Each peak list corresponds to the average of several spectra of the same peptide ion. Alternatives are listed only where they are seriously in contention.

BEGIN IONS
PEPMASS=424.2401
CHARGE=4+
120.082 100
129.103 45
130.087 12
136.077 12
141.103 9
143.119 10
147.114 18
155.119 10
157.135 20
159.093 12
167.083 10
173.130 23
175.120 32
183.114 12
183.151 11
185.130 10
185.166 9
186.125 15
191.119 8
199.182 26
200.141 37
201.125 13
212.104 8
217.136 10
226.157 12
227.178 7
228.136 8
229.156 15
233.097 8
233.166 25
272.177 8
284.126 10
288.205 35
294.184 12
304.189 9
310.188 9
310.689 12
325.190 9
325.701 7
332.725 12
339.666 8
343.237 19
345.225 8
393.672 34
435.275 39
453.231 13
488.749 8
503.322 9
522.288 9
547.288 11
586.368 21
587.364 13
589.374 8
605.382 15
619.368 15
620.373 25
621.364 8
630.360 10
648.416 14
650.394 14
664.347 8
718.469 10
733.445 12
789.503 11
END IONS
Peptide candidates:
#1 NLPKEDAHALGIFLR [near certain, 99%]
Formula: C77H124N22O21
Protein: Nitrate reductase molybdenum cofactor assembly chaperone NarJ (narJ, P0AF26)
Location: 34-48
Species: Escherichia coli
Residues the ladder does not order: N1-L2, K4-H8, G11-I12
Assigned peaks: 120.082 = immonium F, 435.275 = y3, 200.141 = a2, 288.205 = y2, 175.120 = y1, 605.382 = y5, 453.231 = b8^2+, 789.503 = y7, 718.469 = y6, 325.190 = b3, 488.749 = b9^2+, 228.136 = b2

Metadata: Source species: Escherichia coli. Ions fragmented via HCD.